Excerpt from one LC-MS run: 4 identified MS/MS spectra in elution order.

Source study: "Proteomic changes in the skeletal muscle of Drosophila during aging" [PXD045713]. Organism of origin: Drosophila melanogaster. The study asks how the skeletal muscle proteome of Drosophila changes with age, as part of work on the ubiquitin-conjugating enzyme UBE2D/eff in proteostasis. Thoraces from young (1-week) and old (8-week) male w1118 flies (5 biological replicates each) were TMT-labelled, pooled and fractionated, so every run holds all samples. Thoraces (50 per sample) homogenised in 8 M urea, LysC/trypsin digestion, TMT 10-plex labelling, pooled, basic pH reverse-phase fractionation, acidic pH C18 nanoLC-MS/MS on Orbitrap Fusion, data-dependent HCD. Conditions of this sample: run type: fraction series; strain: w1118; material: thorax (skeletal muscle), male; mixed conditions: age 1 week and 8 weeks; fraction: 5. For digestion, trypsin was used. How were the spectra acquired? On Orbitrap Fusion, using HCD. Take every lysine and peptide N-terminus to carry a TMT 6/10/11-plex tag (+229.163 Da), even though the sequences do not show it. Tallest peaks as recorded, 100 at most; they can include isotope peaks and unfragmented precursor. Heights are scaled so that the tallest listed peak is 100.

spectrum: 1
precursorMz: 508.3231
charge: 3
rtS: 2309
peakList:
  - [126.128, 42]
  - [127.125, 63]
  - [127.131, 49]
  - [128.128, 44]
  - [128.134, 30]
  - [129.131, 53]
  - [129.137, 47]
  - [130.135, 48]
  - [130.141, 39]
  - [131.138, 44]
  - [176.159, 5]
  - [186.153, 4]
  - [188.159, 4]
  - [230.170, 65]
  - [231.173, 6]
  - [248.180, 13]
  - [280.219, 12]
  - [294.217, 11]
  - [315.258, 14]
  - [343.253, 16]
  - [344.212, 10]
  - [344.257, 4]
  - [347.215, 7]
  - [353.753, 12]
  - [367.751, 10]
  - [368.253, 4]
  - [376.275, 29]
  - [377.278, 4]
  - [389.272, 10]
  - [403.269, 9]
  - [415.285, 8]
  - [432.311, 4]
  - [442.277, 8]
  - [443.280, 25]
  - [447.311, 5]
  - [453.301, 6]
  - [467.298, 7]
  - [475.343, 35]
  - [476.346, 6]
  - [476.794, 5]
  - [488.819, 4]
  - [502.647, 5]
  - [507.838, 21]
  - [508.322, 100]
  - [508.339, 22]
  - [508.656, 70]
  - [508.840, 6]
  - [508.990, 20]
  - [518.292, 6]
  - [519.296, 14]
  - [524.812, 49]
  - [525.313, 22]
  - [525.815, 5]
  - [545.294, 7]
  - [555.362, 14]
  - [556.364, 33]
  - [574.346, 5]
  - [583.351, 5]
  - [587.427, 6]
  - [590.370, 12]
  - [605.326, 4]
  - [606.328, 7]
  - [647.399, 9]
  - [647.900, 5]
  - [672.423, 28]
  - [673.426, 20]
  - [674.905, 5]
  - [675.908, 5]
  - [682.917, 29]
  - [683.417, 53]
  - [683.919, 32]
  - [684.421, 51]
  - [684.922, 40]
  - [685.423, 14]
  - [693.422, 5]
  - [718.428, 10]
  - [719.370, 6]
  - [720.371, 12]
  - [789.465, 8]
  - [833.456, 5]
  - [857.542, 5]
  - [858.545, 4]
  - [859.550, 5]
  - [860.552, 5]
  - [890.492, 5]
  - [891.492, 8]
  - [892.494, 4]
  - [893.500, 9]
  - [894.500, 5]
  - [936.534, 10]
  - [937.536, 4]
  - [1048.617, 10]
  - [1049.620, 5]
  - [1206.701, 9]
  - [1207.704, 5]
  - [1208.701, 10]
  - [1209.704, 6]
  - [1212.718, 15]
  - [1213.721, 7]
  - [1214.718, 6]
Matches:
#1 KFAQDVK, probability 0.99
Error: -0.8 ppm | Order taken from the database: none
Fragment annotation:
| m/z | ion |
|---|---|
| 376.28 | y1 |
| 475.34 | y2 |
| 590.37 | y3 |
| 718.43 | y4 |
| 789.47 | y5 |
| 936.53 | y6 |
| 587.43 | b1 |
| 294.22 | b1^2 |
| 367.75 | b2^2 |
| 403.27 | b3^2 |
| 467.30 | b4^2 |
| 1048.62 | b5 |
| 524.81 | b5^2 |
| 574.35 | b6^2 |
| 502.65 | parent-NH3^3 |
| 508.32 | parent^3 |
| 230.17 | tag ion |
| 126.13 | reporter |
| 127.13 | reporter |
| 127.13 | reporter |
| 128.13 | reporter |
| 128.13 | reporter |
| 129.13 | reporter |
| 129.14 | reporter |
| 130.14 | reporter |
| 130.14 | reporter |
| 131.14 | reporter |
| 231.17 | tag ion+i |
| 368.25 | b2^2+i |
| 377.28 | y1+i |
| 476.35 | y2+i |
| 508.66 | parent^3+i |
| 508.99 | parent^3+2i |
| 525.31 | b5^2+i |
| 525.82 | b5^2+2i |
| 937.54 | y6+i |
| 1049.62 | b5+i |

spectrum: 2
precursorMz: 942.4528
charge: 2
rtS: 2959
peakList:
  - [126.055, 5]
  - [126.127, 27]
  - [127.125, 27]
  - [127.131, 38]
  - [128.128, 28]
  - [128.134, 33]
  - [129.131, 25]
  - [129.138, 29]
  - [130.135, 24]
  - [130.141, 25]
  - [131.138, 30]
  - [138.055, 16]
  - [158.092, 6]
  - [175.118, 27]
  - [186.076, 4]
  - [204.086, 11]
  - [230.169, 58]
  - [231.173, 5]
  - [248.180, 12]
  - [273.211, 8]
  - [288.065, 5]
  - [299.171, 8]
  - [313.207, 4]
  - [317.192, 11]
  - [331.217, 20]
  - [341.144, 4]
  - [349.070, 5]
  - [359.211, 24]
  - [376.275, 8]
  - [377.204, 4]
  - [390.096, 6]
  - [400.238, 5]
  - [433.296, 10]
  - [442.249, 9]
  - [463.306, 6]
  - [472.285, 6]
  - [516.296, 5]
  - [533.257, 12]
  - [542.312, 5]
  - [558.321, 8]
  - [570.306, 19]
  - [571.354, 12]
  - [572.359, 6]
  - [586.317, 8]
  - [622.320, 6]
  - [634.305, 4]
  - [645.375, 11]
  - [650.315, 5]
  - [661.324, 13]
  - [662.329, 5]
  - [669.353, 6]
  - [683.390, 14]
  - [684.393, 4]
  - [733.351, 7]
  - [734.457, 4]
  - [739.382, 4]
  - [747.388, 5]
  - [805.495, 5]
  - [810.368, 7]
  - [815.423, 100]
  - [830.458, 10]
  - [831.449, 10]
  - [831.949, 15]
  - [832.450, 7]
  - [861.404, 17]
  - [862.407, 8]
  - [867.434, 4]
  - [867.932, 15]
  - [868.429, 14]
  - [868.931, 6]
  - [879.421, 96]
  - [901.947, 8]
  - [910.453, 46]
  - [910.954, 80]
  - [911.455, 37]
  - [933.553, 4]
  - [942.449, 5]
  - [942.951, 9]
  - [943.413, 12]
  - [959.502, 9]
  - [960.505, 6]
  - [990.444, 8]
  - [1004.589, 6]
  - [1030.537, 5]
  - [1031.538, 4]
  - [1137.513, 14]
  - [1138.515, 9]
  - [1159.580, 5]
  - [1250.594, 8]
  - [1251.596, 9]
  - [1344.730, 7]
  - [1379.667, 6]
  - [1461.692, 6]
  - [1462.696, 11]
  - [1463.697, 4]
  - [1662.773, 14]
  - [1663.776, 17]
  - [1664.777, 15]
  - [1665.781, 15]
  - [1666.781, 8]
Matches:
#1 EM(ox)QLFEAETNEAAR, probability 0.99
Error: -1.2 ppm | Order taken from the database: M2-Q3, A7-E8, T9-E11
Fragment annotation:
| m/z | ion |
|---|---|
| 175.12 | y1 |
| 317.19 | y3 |
| 661.32 | y6 |
| 861.40 | y8 |
| 990.44 | y9 |
| 1137.51 | y10 |
| 1250.59 | y11 |
| 359.21 | b1 |
| 634.31 | b3 |
| 747.39 | b4 |
| 158.09 | y1-NH3 |
| 1461.69 | y13-CH4SO |
| 442.25 | b2-CH4SO |
| 570.31 | b3-CH4SO |
| 683.39 | b4-CH4SO |
| 830.46 | b5-CH4SO |
| 959.50 | b6-CH4SO |
| 1030.54 | b7-CH4SO |
| 1159.58 | b8-CH4SO |
| 331.22 | a1 |
| 910.45 | parent-CH4SO^2 |
| 942.45 | parent^2 |
| 230.17 | tag ion |
| 126.13 | reporter |
| 127.13 | reporter |
| 127.13 | reporter |
| 128.13 | reporter |
| 128.13 | reporter |
| 129.13 | reporter |
| 129.14 | reporter |
| 130.14 | reporter |
| 130.14 | reporter |
| 131.14 | reporter |
| 231.17 | tag ion+i |
| 662.33 | y6+i |
| 684.39 | b4-CH4SO+i |
| 862.41 | y8+i |
| 910.95 | parent-CH4SO^2+i |
| 911.46 | parent-CH4SO^2+2i |
| 942.95 | parent^2+i |
| 960.51 | b6-CH4SO+i |
| 1031.54 | b7-CH4SO+i |
| 1138.52 | y10+i |
| 1251.60 | y11+i |

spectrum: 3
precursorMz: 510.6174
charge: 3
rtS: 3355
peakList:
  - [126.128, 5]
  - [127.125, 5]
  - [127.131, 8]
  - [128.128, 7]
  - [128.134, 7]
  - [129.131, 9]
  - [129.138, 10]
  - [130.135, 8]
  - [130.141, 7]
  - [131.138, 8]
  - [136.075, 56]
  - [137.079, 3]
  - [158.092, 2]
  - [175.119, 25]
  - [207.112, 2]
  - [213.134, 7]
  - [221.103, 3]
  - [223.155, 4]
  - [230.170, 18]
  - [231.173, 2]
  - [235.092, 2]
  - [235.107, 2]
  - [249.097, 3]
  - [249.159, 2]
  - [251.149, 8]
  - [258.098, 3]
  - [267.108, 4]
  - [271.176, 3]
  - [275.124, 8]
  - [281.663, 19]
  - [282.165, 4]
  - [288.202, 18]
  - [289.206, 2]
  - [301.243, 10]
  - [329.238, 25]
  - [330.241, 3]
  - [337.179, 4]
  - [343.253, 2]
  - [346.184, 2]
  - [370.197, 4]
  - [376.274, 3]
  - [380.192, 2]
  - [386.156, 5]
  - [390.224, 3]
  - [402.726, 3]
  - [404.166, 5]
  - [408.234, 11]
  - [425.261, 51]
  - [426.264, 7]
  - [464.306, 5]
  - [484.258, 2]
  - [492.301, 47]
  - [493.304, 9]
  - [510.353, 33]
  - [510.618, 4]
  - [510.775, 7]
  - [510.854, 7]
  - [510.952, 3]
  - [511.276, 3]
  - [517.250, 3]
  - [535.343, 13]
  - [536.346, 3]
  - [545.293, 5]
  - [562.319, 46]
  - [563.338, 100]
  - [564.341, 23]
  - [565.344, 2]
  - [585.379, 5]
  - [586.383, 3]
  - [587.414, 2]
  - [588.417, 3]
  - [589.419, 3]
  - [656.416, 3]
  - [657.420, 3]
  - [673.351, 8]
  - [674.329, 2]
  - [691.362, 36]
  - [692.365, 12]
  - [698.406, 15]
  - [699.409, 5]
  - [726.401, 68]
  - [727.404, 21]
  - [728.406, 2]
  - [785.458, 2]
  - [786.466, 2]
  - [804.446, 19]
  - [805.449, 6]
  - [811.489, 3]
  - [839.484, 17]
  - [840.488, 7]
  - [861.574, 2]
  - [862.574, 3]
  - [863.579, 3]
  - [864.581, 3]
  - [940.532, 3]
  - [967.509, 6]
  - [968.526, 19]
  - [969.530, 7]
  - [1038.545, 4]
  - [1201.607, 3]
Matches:
#1 VYAYLEHHLR, probability 0.99
Error: -3.2 ppm | Order taken from the database: none
Fragment annotation:
| m/z | ion |
|---|---|
| 175.12 | y1 |
| 288.20 | y2 |
| 425.26 | y3 |
| 213.13 | y3^2 |
| 562.32 | y4 |
| 281.66 | y4^2 |
| 691.36 | y5 |
| 346.18 | y5^2 |
| 804.45 | y6 |
| 402.73 | y6^2 |
| 967.51 | y7 |
| 484.26 | y7^2 |
| 1038.55 | y8 |
| 1201.61 | y9 |
| 329.24 | b1 |
| 492.30 | b2 |
| 563.34 | b3 |
| 726.40 | b4 |
| 839.48 | b5 |
| 968.53 | b6 |
| 158.09 | y1-NH3 |
| 271.18 | y2-NH3 |
| 408.23 | y3-NH3 |
| 545.29 | y4-NH3 |
| 673.35 | y5-H2O |
| 674.33 | y5-NH3 |
| 337.18 | y5-H2O^2 |
| 301.24 | a1 |
| 464.31 | a2 |
| 535.34 | a3 |
| 698.41 | a4 |
| 811.49 | a5 |
| 940.53 | a6 |
| 510.62 | parent^3 |
| 207.11 | YA-CO internal |
| 223.16 | HL-CO internal |
| 235.11 | YA internal |
| 249.10 | EH-H2O internal |
| 251.15 | HL internal |
| 267.11 | EH internal |
| 275.12 | HH internal |
| 380.19 | LEH internal |
| 386.16 | EHH-H2O internal |
| 404.17 | EHH internal |
| 517.25 | LEHH internal |
| 136.08 | immonium Y |
| 230.17 | tag ion |
| 126.13 | reporter |
| 127.13 | reporter |
| 127.13 | reporter |
| 128.13 | reporter |
| 128.13 | reporter |
| 129.13 | reporter |
| 129.14 | reporter |
| 130.14 | reporter |
| 130.14 | reporter |
| 131.14 | reporter |
| 137.08 | immonium Y+i |
| 231.17 | tag ion+i |
| 282.17 | y4^2+i |
| 289.21 | y2+i |
| 330.24 | b1+i |
| 426.26 | y3+i |
| 493.30 | b2+i |
| 510.95 | parent^3+i |
| 536.35 | a3+i |
| 564.34 | b3+i |
| 565.34 | b3+2i |
| 692.37 | y5+i |
| 699.41 | a4+i |
| 727.40 | b4+i |
| 728.41 | b4+2i |
| 805.45 | y6+i |
| 840.49 | b5+i |
| 969.53 | b6+i |

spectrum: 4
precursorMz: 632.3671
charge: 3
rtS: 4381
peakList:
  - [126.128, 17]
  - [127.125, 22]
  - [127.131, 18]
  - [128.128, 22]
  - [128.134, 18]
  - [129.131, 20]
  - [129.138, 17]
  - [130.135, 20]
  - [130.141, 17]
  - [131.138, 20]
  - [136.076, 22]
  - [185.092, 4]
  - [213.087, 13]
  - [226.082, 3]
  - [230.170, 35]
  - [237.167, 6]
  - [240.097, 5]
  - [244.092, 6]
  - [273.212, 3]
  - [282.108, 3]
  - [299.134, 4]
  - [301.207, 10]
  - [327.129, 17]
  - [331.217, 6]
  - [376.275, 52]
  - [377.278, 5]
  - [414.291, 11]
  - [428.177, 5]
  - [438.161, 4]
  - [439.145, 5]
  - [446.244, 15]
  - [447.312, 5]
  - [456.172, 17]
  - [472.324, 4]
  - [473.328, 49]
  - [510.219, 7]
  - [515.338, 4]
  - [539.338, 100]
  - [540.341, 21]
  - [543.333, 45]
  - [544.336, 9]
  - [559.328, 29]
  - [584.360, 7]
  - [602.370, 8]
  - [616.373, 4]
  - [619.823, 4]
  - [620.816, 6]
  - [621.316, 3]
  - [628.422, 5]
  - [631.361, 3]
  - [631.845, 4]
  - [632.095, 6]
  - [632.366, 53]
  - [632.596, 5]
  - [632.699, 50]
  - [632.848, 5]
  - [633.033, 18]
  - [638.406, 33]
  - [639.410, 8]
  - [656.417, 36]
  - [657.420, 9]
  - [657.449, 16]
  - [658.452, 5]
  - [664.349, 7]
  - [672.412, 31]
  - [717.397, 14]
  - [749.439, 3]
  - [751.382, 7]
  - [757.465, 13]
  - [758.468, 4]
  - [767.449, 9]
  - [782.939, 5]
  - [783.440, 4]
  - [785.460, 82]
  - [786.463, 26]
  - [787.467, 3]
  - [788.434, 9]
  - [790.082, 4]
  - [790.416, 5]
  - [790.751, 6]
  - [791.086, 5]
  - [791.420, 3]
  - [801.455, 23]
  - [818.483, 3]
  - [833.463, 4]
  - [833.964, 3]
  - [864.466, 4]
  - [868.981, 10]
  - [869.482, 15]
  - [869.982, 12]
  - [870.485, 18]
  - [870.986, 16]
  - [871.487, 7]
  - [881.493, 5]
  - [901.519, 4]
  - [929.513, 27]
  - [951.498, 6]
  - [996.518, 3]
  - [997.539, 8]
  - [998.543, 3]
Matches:
#1 TFGESISMRPLAK, probability 0.90
Error: +2.3 ppm | Order taken from the database: F2-E4, M8-R9, P10-L11
Fragment annotation:
| m/z | ion |
|---|---|
| 376.28 | y1 |
| 447.31 | y2 |
| 657.45 | y4 |
| 616.37 | y9^2 |
| 782.94 | y12^2 |
| 331.22 | b1 |
| 664.35 | b4 |
| 751.38 | b5 |
| 864.47 | b6 |
| 951.50 | b7 |
| 619.82 | b9^2 |
| 632.37 | parent^3 |
| 230.17 | tag ion |
| 126.13 | reporter |
| 127.13 | reporter |
| 127.13 | reporter |
| 128.13 | reporter |
| 128.13 | reporter |
| 129.13 | reporter |
| 129.14 | reporter |
| 130.14 | reporter |
| 130.14 | reporter |
| 131.14 | reporter |
| 377.28 | y1+i |
| 632.70 | parent^3+i |
| 633.03 | parent^3+2i |
| 658.45 | y4+i |
| 783.44 | y12^2+i |